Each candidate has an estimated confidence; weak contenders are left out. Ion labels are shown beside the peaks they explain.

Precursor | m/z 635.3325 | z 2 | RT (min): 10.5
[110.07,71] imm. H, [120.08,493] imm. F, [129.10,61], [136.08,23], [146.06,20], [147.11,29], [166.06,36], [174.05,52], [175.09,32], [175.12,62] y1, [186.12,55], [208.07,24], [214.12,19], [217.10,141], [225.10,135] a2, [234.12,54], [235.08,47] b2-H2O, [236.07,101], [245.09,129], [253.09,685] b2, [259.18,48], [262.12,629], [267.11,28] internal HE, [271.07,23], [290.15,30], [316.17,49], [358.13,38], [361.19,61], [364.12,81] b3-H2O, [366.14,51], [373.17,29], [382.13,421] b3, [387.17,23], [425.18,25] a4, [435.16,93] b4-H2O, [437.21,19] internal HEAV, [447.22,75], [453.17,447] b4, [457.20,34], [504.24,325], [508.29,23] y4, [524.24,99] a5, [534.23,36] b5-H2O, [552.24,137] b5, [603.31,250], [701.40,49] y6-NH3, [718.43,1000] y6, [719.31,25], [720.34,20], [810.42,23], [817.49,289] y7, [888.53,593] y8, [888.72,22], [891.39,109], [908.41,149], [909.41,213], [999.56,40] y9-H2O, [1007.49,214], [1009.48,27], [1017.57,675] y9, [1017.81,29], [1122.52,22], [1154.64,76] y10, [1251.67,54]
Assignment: DHEAVPLSVFR (confidence 0.99)
Theoretical neutral mass: 1268.6513 Da; Precursor error: -0.7 ppm; Explained intensity: 63%; Cleavages seen: 7 of 10; Neutral mass: 1268.650 Da

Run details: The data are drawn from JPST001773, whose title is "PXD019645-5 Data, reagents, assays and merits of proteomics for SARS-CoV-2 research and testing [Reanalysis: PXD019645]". The digestion used trypsin. Measured on Orbitrap Fusion Lumos.